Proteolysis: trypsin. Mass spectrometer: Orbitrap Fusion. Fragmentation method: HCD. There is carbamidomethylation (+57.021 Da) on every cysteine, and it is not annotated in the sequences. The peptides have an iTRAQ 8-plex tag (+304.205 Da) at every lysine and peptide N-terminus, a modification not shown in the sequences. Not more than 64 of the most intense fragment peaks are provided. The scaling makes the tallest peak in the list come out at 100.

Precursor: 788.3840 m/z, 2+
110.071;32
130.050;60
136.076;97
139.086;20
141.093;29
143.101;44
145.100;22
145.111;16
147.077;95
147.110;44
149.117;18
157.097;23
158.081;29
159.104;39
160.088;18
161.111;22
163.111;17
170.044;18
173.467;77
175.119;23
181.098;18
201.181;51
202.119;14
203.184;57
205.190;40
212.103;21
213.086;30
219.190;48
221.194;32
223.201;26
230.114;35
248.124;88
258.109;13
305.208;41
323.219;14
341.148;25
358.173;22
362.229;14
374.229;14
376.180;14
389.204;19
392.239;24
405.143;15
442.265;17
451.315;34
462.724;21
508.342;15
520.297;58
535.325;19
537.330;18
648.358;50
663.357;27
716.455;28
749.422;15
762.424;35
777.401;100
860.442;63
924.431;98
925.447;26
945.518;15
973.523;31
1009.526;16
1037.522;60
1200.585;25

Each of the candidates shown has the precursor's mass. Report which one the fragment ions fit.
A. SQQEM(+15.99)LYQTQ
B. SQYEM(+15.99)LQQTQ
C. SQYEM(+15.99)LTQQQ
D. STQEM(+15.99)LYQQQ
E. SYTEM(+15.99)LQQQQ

Option: A; peptide: SQQEM(+15.99)LYQTQ.

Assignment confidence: almost certain
Peak assignments:
- y1-17, 130.050
- imm Y, 136.076
- y1, 147.077
- y2-18, 230.114
- y2, 248.124
- y3-18, 358.173
- y3, 376.180
- b1, 392.239
- internal-QEM(+15.99), 405.143
- b2, 520.297
- b3, 648.358
- b4, 777.401
- b5-64, 860.442
- b5, 924.431
- b6-64, 973.523
- a6, 1009.526
- b6, 1037.522
- b7, 1200.585